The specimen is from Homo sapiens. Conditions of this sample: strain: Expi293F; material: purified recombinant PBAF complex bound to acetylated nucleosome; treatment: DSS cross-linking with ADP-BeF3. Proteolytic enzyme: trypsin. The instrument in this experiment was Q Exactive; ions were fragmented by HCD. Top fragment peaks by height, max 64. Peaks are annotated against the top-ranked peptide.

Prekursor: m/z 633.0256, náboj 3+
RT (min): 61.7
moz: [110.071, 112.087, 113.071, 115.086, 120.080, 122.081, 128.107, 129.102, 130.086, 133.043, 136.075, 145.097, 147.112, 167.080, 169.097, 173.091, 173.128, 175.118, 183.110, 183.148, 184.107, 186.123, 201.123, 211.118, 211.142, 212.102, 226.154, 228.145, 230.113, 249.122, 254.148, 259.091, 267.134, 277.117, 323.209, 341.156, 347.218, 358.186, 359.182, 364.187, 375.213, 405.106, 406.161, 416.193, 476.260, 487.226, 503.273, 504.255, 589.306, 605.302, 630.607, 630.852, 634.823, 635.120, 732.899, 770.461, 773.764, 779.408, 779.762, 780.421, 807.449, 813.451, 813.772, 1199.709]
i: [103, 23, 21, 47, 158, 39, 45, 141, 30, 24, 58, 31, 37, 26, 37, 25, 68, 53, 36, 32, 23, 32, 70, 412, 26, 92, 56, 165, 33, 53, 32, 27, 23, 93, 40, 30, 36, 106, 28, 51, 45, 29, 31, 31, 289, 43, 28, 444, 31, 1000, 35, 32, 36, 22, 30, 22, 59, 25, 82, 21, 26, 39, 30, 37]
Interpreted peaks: y1 +K 147.112, y10 1199.709, b2 +PN 212.102, b9++ 503.273, y1-H2O 129.102, y1-NH3 130.086, b3-H2O 341.156, a2 184.107, R-NH3 immonium 112.087, F immonium 120.080
Putative IDs:
* PNFPNKPPLTFDIIRK | very low, 25%
* other | medium, 75%
Precursor neutral mass: 1896.055 Da